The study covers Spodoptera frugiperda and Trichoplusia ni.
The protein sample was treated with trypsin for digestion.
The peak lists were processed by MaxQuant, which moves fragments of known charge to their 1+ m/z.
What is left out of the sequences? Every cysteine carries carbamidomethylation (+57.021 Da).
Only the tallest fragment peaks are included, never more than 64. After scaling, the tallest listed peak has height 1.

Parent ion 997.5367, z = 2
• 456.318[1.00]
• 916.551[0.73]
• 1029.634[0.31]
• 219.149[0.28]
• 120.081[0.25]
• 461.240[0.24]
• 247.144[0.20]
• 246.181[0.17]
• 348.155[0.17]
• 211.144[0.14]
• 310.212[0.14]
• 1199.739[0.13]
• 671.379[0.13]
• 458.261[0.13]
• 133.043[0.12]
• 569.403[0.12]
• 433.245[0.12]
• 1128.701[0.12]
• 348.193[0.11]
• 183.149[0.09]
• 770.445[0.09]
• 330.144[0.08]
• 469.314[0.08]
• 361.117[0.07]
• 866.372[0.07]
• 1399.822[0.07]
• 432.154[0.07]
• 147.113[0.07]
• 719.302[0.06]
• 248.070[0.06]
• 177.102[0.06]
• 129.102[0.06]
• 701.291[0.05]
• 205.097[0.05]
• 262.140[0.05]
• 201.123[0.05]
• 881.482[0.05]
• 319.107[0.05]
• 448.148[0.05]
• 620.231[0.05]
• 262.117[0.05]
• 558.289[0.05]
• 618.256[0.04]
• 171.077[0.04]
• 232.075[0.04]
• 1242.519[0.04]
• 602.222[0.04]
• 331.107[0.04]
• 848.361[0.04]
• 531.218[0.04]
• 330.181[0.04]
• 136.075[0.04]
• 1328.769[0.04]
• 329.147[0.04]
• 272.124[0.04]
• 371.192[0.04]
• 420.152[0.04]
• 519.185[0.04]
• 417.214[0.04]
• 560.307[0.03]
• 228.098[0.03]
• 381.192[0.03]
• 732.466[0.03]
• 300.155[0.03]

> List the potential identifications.
FVTSCAEAVIPSYLPIVK
Est. probability: 99%
Could also be: nothing close

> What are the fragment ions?
120.081: F immonium
129.102: y1-H2O
133.043: C(cam) immonium
136.075: Y immonium
147.113: y1
183.149: IP-CO internal
201.123: VT internal
211.144: IP internal
219.149: a2
232.075: CA internal
246.181: y2
247.144: b2
248.070: SC internal
272.124: AEA internal
300.155: EAV internal
310.212: VIP internal
319.107: SCA internal
330.144: PSY-H2O internal
330.181: b3-H2O
348.155: PSY internal
348.193: b3
361.117: CAE internal
371.192: AEAV internal
417.214: b4-H2O
420.152: TSCA internal
432.154: CAEA internal
448.148: SCAE internal
456.318: y4
461.240: IPSY internal
558.289: PSYLP internal
569.403: y5
671.379: PSYLPI internal
732.466: y6
848.361: b8-H2O
866.372: b8
916.551: y8
1029.634: y9
1128.701: y10
1199.739: y11
1399.822: y13

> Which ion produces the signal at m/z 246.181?
m/z 246.181, ion y2, the last 2 residues (VK), charge 1+.

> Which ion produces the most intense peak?
m/z 456.318 represents y4, namely the last 4 residues (PIVK), charge 1+.

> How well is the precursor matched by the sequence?
We calculate m/z 997.5370, so the error is -0.3 ppm.

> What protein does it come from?
coproporphyrinogen oxidase (LOC118276437, A0A9R0EQH0, Spodoptera frugiperda), residues 304 to 321 (other genes whose proteins hold it: 3).